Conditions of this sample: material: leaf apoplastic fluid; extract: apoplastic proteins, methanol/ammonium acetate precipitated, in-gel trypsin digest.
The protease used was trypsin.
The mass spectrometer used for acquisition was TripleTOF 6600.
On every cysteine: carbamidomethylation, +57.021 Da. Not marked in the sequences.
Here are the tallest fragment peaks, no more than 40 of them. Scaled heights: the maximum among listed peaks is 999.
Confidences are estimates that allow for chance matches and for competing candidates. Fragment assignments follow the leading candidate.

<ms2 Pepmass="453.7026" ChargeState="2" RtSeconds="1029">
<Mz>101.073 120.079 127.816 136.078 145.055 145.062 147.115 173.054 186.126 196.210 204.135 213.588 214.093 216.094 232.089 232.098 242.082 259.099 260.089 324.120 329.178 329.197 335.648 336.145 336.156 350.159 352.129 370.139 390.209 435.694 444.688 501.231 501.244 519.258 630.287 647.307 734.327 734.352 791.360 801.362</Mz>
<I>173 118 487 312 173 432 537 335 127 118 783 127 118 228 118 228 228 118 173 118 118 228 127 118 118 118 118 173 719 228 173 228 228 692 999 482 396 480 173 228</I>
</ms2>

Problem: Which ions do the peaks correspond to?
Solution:
* 147.12 = y(1)
* 204.14 = y(2)
* 390.21 = y(3)
* 519.26 = y(4)
* 647.31 = y(5)
* 734.35 = y(6)
* 791.36 = y(7)
* 173.05 = b(2)
* 260.09 = b(3)
* 186.13 = y(2)-H2O
* 501.24 = y(4)-H2O
* 630.29 = y(5)-NH3
* 242.08 = b(3)-H2O
* 370.14 = b(4)-H2O
* 145.06 = a(2)
* 232.09 = a(3)
* 444.69 = p-H2O^2
* 216.09 = internal SQ
* 101.07 = imm. Q

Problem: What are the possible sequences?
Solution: {"DGSQEWGK": "secure"}